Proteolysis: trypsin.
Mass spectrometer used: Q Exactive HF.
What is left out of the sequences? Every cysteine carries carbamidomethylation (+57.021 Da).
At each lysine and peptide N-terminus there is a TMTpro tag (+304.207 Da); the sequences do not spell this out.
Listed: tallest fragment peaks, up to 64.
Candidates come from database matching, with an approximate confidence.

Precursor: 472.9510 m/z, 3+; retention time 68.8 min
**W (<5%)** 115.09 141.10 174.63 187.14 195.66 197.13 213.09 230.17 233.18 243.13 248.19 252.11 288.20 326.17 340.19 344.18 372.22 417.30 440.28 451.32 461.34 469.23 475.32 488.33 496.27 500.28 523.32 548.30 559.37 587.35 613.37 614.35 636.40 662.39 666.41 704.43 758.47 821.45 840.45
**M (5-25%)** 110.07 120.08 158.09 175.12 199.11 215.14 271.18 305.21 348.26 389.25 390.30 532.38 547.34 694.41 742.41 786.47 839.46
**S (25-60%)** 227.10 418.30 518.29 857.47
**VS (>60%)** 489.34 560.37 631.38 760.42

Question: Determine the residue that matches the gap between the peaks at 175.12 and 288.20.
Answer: Measured gap 113.08 versus residue mass 113.08: a match to leucine or isoleucine (L/I).

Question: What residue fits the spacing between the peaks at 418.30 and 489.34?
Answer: The gap amounts to 71.04; the matching residue is alanine (A) at residue mass 71.04.

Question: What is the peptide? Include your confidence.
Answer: IAAPELETLR
Probability correct: 99%
Runners-up: none

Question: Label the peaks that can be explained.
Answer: 175.12 = y1, 288.20 = y2, 389.25 = y3, 518.29 = y4, 631.38 = y5, 760.42 = y6, 857.47 = y7, 418.30 = b1, 489.34 = b2, 560.37 = b3, 786.47 = b5, 158.09 = y1-NH3, 271.18 = y2-NH3, 372.22 = y3-NH3, 500.28 = y4-H2O, 613.37 = y5-H2O, 614.35 = y5-NH3, 742.41 = y6-H2O, 839.46 = y7-H2O, 840.45 = y7-NH3, 390.30 = a1, 461.34 = a2, 532.38 = a3, 758.47 = a5, 187.14 = internal TL-CO, 197.13 = internal TL-H2O, 199.11 = internal PE-CO, 215.14 = internal TL, 227.10 = internal PE, 243.13 = internal EL, 326.17 = internal LET-H2O, 340.19 = internal PEL, 344.18 = internal LET, 469.23 = internal PELE, 305.21 = tag ion

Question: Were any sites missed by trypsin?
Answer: Zero missed sites.

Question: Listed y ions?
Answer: y1, y2, y3, y4, y5, y6 and y7.

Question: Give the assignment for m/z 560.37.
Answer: The peak at m/z 560.37 is the ion b3, which here means the first 3 residues (IAA), charge 1+.

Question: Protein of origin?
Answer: Protein associated with LIN7 2, MAGUK p55 family member (Pals2, B5DFE0), residues 482 to 491.